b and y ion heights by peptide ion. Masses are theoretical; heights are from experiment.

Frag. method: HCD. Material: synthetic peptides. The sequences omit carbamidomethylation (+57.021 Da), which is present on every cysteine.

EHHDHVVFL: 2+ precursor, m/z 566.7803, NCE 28
132.102|60 = y1
267.109|230 = b2
279.170|970 = y2
328.630|180 = b5²⁺
378.165|770 = b6²⁺
378.239|50 = y3
404.168|50 = b3
427.699|1000 = b7²⁺
501.233|540 = b8²⁺
502.259|50 = y8²⁺
519.195|60 = b4
614.366|20 = y5
656.254|310 = b5
729.393|20 = y6
755.322|450 = b6
854.390|670 = b7
866.452|150 = y7
1001.459|50 = b8

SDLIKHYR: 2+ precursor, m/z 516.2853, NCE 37
175.119|240 = y1
203.066|220 = b2
302.172|80 = y4²⁺
316.150|360 = b3
338.182|200 = y2
358.714|100 = y5²⁺
415.256|100 = y6²⁺
429.234|30 = b4
472.769|60 = y7²⁺
475.241|650 = y3
603.336|1000 = y4
716.420|430 = y5
829.504|120 = y6
944.531|20 = y7

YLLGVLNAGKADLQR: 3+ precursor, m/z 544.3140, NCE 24
277.155|220 = b2
390.239|20 = b3
416.262|10 = y3
486.765|20 = y9²⁺
543.307|80 = y10²⁺
592.841|40 = y11²⁺
602.326|10 = y5
621.352|380 = y12²⁺
677.894|1000 = y13²⁺
734.436|80 = y14²⁺
787.442|20 = y7

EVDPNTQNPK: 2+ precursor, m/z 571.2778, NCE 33
147.113|210 = y1
229.118|80 = b2
244.166|260 = y2
344.145|50 = b3
358.208|250 = y3
399.709|530 = y7²⁺
457.222|70 = y8²⁺
486.267|110 = y4
555.241|130 = b5
587.315|290 = y5
701.358|340 = y6
798.410|1000 = y7
913.437|400 = y8

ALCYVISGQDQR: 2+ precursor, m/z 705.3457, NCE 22
175.119|50 = y1
185.128|60 = b2
303.178|120 = y2
345.159|450 = b3
418.204|100 = y3
508.222|220 = b4
533.270|10 = y9²⁺
546.263|70 = y4
603.284|570 = y5
607.291|570 = b5
613.285|460 = y10²⁺
669.827|30 = y11²⁺
690.317|1000 = y6
720.375|290 = b6
803.401|950 = y7
807.407|140 = b7
902.469|400 = y8
992.487|20 = b9
1065.532|310 = y9
1107.514|20 = b10
1225.563|80 = y10
1235.573|10 = b11

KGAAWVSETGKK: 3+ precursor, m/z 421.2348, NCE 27
147.113|80 = y1
186.124|70 = b2
217.142|40 = y4²⁺
257.161|20 = b3
257.642|80 = b5²⁺
275.208|20 = y2
307.176|30 = b6²⁺
325.179|210 = y6²⁺
328.198|90 = b4
332.229|90 = y3
350.692|30 = b7²⁺
374.714|40 = y7²⁺
415.214|30 = b8²⁺
433.277|300 = y4
467.753|10 = y8²⁺
514.277|700 = b5
558.296|20 = b11²⁺
562.320|190 = y5
567.301|110 = y11²⁺
613.346|230 = b6
649.352|1000 = y6
700.378|40 = b7
748.420|110 = y7
829.420|20 = b8
934.499|10 = y8

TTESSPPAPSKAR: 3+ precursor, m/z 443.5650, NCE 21
203.103|270 = b2
279.672|100 = y5²⁺
332.145|10 = b3
363.716|30 = y7²⁺
412.243|440 = y8²⁺
455.759|140 = y9²⁺
461.283|10 = y4
499.275|330 = y10²⁺
558.336|140 = y5
563.796|1000 = y11²⁺
603.262|10 = b6
614.320|110 = y12²⁺
629.373|20 = y6
726.426|60 = y7
823.478|30 = y8